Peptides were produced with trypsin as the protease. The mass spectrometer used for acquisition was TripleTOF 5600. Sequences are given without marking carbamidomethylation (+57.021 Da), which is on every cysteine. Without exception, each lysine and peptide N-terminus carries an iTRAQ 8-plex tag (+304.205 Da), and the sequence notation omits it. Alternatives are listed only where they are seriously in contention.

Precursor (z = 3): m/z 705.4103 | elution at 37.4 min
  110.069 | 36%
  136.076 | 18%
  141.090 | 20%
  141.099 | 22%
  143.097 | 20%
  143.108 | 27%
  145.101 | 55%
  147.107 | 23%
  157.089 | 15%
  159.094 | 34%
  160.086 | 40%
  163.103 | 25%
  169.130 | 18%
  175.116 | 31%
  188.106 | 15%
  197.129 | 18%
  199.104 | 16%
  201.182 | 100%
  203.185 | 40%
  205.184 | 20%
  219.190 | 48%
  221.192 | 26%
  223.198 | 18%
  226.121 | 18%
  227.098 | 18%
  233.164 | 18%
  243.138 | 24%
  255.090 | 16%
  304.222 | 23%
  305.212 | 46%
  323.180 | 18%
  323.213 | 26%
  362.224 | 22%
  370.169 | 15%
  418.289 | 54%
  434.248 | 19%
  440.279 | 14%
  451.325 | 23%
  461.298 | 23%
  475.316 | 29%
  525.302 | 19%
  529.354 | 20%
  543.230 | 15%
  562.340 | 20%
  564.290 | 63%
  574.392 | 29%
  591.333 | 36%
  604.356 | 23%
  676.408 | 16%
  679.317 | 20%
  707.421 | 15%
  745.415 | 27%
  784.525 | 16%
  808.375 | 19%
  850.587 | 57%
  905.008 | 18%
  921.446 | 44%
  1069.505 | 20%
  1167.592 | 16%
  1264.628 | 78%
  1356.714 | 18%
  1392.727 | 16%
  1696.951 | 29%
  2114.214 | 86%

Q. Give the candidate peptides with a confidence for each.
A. IKPVFIEDANFGR
Match probability: 0.99
Could also be: -

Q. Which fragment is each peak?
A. 175.116 (y1), 564.290 (y5), 679.317 (y6), 921.446 (y8), 1167.592 (y10), 1264.628 (y11), 1696.951 (y12), 418.289 (b1), 850.587 (b2), 2114.214 (parent), 305.212 (cleaved tag)

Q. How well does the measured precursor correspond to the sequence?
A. -2.6 ppm, based on a calculated m/z of 705.4121.

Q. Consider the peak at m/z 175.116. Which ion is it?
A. m/z 175.116 is y1: the last residue (R), charge 1+.

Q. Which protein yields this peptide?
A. Voltage-dependent calcium channel subunit alpha-2/delta-1 (Cacna2d1, O08532), residues 145 to 157.

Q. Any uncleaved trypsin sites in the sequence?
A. Missed cleavages: none.